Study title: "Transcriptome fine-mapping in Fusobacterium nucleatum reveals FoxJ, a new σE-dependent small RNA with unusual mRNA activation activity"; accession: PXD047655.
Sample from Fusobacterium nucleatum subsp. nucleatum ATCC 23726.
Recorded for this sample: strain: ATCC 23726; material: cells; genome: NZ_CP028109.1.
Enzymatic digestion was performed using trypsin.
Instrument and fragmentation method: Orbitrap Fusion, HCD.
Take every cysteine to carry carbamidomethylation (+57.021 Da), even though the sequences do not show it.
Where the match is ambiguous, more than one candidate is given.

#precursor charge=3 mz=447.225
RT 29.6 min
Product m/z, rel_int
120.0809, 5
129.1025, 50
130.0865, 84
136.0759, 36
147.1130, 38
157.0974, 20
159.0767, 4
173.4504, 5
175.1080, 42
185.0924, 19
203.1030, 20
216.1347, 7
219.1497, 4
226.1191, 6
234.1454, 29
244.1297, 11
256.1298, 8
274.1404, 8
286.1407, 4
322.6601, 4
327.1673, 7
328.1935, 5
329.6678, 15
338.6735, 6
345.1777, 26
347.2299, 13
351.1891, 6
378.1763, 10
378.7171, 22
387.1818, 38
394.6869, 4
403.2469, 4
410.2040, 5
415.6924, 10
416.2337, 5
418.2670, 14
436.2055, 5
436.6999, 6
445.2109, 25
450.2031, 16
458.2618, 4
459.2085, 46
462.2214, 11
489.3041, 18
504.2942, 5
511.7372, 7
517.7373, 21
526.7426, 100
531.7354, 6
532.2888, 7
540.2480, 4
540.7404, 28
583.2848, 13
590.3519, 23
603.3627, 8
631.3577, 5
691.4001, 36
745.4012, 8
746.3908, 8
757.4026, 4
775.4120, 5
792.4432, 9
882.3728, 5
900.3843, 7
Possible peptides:
* ETRRDDGSYIK | 0.99
Modifications: none
Explained intensity: 39%
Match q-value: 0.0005
Species: Fusobacterium nucleatum
Order not fixed by the main ion series: E1-D5
Ions assigned:
130.0865,y(1)-NH3
129.1025,y(1)-H2O
459.2085,b(8)^2+
387.1818,b(6)^2+
147.1130,y(1)
136.0759,imm(Y)
540.7404,b(9)^2+
203.1030,a(2)
450.2031,b(8)-H2O^2+
329.6678,b(5)^2+
415.6924,b(7)^2+
378.1763,b(6)-H2O^2+
900.3843,b(8)-NH3
531.7354,b(9)-H2O^2+
Further peaks fit a co-eluting peptide: TTTTAAISK, 2+, precursor 447.25. Ions: y(2) 234.1454, y(3) 347.2299, y(4) 418.2670, y(5) 489.3041, y(6) 590.3519, y(7) 691.4001, y(8) 792.4432